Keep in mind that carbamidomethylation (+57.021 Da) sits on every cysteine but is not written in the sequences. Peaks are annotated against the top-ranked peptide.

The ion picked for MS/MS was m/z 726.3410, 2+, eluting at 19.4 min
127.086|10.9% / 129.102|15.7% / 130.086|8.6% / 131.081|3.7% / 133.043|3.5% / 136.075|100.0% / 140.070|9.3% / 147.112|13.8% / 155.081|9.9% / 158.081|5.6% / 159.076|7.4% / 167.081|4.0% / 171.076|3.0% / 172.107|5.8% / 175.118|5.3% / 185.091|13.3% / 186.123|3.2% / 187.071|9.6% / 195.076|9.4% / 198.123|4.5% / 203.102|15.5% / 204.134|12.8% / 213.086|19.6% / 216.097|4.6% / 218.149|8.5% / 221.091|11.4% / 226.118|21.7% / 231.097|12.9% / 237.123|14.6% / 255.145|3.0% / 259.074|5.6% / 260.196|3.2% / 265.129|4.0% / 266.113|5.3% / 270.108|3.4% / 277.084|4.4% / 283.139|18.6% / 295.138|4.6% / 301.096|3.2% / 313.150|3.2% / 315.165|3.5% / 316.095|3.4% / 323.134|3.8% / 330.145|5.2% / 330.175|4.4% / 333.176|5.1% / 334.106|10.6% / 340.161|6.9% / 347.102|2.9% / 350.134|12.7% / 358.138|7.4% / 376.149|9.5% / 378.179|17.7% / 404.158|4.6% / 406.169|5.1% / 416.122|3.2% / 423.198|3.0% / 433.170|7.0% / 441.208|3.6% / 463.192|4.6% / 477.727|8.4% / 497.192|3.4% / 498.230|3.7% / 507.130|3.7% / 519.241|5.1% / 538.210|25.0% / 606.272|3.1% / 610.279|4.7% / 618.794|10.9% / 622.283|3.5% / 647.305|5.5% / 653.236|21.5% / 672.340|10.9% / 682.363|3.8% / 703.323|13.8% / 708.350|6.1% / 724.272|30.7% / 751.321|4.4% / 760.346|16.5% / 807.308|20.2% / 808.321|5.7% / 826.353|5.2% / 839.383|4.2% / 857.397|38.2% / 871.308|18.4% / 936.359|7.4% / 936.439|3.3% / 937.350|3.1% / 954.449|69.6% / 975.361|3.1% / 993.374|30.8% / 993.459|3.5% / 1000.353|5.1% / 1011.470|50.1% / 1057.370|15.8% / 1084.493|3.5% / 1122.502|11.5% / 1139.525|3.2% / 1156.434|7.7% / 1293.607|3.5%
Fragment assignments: 147.112 y1+ | 204.134 y2+ | 333.176 y3+ | 519.241 y5+ | 606.272 y6+ | 703.323 y7+ | 760.346 y8+ | 857.397 y9+ | 954.449 y10+ | 477.727 y10++ | 1011.470 y11+ | 1139.525 y12+ | 618.794 y13++ | 1293.607 y14+ | 647.305 y14++ | 159.076 b2+ | 216.097 b3+ | 313.150 b4+ | 441.208 b5+ | 498.230 b6+ | 129.102 y1-H2O+ | 130.086 y1-NH3+ | 186.123 y2-H2O+ | 315.165 y3-H2O+ | 839.383 y9-H2O+ | 936.439 y10-H2O+ | 993.459 y11-H2O+ | 1122.502 y12-NH3+ | 610.279 y13-NH3++ | 295.138 b4-H2O+ | 423.198 b5-H2O+ | 131.081 a2+ | 226.118 int. AGP | 283.139 int. GPQ | 340.161 int. GPQG
Matches:
1. SAGPQGPPGPSGEEGK (confident)
PTMs: none; Molecular formula: C60H94N18O24; Observed mass: 1450.667 Da

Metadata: Taxon: Homo sapiens. Conditions of this sample: clinical group: histologically normal; time: adult; material: esophagus; extract: basic reversed-phase peptide fractionation; method: basic reversed-phase fractionation, LTQ Orbitrap Elite; fraction: 14. Precursors were fragmented using HCD.